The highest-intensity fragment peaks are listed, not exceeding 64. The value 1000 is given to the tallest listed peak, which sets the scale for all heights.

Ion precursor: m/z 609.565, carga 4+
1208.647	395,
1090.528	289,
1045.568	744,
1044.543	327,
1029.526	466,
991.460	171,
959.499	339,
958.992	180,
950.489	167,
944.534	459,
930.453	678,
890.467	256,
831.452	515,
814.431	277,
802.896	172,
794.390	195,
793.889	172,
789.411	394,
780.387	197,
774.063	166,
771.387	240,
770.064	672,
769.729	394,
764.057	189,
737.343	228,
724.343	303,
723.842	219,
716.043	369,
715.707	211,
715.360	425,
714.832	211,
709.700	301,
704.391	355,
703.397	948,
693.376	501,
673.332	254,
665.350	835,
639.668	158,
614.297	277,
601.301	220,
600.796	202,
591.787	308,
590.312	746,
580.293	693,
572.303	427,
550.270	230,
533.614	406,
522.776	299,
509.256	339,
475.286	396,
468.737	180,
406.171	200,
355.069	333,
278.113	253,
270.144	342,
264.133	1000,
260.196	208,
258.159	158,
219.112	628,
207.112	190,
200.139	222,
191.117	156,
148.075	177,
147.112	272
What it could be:
1. [Carbamidomethyl]-AYNIHTYAVHYTLQLDNTIK, probability 0.75
2. AYNIH[Carbamidomethyl]TYAVHYTLQLDNTIK, probability 0.05
The site of the modification is ambiguous.
Neutral mass: 2434.231 Da
Interpreted peaks (best match):
1208.647	395 (y10),
1090.528	289 (b9),
1045.568	744 (none),
1044.543	327 (none),
1029.526	466 (none),
991.460	171 (b8),
959.499	339 (y16^2+ isotope),
958.992	180 (y16^2+),
950.489	167 (y16-NH3^2+),
944.534	459 (y8),
930.453	678 (none),
890.467	256 (y15^2+),
831.452	515 (y7),
814.431	277 (y7-NH3),
802.896	172 (b13^2+),
794.390	195 (b13-H2O^2+ isotope),
793.889	172 (b13-H2O^2+),
789.411	394 (none),
780.387	197 (none),
774.063	166 (none),
771.387	240 (none),
770.064	672 (y19^3+ isotope),
769.729	394 (y19^3+),
764.057	189 (none),
737.343	228 (b12-H2O^2+),
724.343	303 (none),
723.842	219 (none),
716.043	369 (none),
715.707	211 (none),
715.360	425 (none),
714.832	211 (none),
709.700	301 (none),
704.391	355 (none),
703.397	948 (y6),
693.376	501 (none),
673.332	254 (none),
665.350	835 (none),
639.668	158 (y16^3+),
614.297	277 (b10^2+),
601.301	220 (none),
600.796	202 (none),
591.787	308 (none),
590.312	746 (y5),
580.293	693 (none),
572.303	427 (y5-H2O),
550.270	230 (none),
533.614	406 (none),
522.776	299 (none),
509.256	339 (none),
475.286	396 (y4),
468.737	180 (none),
406.171	200 (b3),
355.069	333 (none),
278.113	253 (none),
270.144	342 (none),
264.133	1000 (a2),
260.196	208 (y2),
258.159	158 (none),
219.112	628 (none),
207.112	190 (none),
200.139	222 (none),
191.117	156 (none),
148.075	177 (none),
147.112	272 (y1)

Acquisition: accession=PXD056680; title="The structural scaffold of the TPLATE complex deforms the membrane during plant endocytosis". Species of origin: Arabidopsis thaliana. The study determines the structure and flexibility of the plant TPLATE endocytic complex by integrative structural approaches including crosslinking mass spectrometry. Purified TPLATE complex crosslinked with DSSO in solution, reduced, alkylated, Trypsin/LysC digested; nanoLC on 50 cm μPAC C18 column, Orbitrap Fusion Lumos data-dependent acquisition with stepped HCD. Protease for the digest: trypsin.